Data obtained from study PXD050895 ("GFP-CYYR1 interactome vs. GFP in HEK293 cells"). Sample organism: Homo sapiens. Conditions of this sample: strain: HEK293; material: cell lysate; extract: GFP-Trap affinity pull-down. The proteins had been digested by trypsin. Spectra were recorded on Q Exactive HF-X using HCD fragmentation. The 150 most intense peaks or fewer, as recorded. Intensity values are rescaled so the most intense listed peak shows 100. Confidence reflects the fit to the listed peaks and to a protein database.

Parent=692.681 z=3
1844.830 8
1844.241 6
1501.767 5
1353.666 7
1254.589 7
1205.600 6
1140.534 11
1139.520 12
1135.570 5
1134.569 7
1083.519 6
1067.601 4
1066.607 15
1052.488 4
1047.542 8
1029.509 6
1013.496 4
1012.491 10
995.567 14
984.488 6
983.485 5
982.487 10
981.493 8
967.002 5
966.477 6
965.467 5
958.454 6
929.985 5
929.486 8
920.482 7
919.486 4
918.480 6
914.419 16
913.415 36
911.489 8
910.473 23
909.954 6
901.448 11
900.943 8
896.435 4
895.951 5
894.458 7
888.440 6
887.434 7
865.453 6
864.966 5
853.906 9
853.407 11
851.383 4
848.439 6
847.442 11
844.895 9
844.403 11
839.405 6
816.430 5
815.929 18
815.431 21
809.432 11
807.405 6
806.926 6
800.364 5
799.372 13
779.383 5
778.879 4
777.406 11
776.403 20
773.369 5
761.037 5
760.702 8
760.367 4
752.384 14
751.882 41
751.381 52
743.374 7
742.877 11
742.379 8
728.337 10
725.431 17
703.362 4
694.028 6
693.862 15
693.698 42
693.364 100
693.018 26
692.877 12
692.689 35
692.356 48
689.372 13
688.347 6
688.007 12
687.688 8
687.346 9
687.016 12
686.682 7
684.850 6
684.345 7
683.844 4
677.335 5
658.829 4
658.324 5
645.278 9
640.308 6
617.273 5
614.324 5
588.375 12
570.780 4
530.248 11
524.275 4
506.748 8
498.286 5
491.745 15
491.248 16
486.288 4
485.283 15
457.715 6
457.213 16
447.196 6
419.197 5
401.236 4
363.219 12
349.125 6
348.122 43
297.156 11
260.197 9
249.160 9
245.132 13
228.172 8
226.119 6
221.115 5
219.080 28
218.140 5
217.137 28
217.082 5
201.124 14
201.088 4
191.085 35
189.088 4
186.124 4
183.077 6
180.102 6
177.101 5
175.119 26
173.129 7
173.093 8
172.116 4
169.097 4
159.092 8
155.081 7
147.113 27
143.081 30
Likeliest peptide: SMEVKPAQASHTNYLLMR (secure, 99%)
Modifications: none
Formula: C89H146N26O27S2
Explained intensity: 30%
Backbone bonds with an ion: 10 of 17
Species: Homo sapiens
Peak labels: 175.119 [y1], 809.432 [y6], 910.473 [y7], 1047.542 [y8], 524.275 [y8++], 1134.569 [y9], 1205.600 [y10], 1501.767 [y13], 751.381 [y13++], 815.431 [y14++], 864.966 [y15++], 929.486 [y16++], 219.080 [b2], 348.122 [b3], 447.196 [b4], 1029.509 [b10], 658.324 [y11-H2O++], 742.379 [y13-H2O++], 742.877 [y13-NH3++], 806.926 [y14-NH3++], 920.482 [y16-H2O++], 1012.491 [b10-NH3], 506.748 [b10-NH3++], 191.085 [a2], 419.197 [a4], 686.682 [p-H2O+++], 687.016 [p-NH3+++], 297.156 [int. PAQ], 349.125 [b3 M+1], 658.829 [y11-H2O++ M+1], 687.346 [p-NH3+++ M+1], 743.374 [y13-NH3++ M+1], 751.882 [y13++ M+1], 752.384 [y13++ M+2], 815.929 [y14++ M+1], 816.430 [y14++ M+2], 929.985 [y16++ M+1], 1013.496 [b10-NH3 M+1], 1135.570 [y9 M+1]
Probable co-eluting peptide: IMRPDDANVAGNVHGGTILK, charge 3, m/z 693.37; its peaks: 147.113 [y1], 245.132 [b2], 260.197 [y2], 401.236 [b3], 498.286 [b4], 588.375 [y6], 725.431 [y7], 728.337 [b6], 799.372 [b7], 913.415 [b8], 995.567 [y10], 1066.607 [y11], 1083.519 [b10], 1254.589 [b12], 1353.666 [b13]